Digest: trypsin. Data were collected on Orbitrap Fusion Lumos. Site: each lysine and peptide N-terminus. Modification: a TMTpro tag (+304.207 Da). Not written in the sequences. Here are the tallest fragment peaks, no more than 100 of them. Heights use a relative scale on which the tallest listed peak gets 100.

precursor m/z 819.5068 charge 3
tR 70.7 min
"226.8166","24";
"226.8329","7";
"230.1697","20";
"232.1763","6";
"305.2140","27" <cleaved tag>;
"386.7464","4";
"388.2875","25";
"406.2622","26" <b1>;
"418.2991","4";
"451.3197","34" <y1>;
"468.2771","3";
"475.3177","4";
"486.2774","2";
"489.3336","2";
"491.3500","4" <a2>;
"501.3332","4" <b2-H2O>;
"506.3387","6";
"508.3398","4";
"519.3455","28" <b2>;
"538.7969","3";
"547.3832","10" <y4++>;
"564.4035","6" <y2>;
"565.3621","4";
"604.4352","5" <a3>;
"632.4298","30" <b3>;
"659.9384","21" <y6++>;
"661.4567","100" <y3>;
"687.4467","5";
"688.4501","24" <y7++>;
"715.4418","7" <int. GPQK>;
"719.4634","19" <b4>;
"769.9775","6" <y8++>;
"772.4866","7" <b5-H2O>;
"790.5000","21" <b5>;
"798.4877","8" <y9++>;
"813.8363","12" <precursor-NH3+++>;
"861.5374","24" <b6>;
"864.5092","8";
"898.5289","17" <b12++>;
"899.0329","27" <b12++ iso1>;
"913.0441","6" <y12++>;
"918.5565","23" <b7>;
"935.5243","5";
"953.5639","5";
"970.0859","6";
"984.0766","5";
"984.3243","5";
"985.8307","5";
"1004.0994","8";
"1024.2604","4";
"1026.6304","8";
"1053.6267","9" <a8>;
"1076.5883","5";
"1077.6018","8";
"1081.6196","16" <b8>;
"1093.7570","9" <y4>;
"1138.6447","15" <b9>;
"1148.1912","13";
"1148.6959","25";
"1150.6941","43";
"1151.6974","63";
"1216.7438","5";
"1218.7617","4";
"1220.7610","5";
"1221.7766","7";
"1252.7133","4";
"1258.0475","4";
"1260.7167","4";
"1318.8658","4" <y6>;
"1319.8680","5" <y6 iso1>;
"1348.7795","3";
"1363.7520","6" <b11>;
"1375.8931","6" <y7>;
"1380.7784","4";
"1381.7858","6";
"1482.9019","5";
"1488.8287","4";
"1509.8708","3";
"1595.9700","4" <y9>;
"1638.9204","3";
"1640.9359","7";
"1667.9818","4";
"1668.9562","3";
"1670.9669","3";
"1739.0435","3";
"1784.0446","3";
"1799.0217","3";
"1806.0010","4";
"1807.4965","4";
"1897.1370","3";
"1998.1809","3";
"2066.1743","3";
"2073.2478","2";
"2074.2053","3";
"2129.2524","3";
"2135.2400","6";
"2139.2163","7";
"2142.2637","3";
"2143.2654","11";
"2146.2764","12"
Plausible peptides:
- TLLSAAGYGPQKPLK (0.99)
Modifications: only the fixed ones; Precursor mass error: +0.1 ppm; Intensity explained: 54%; Cleavages seen: 13 of 14; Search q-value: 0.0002; Measured neutral mass: 2455.499 Da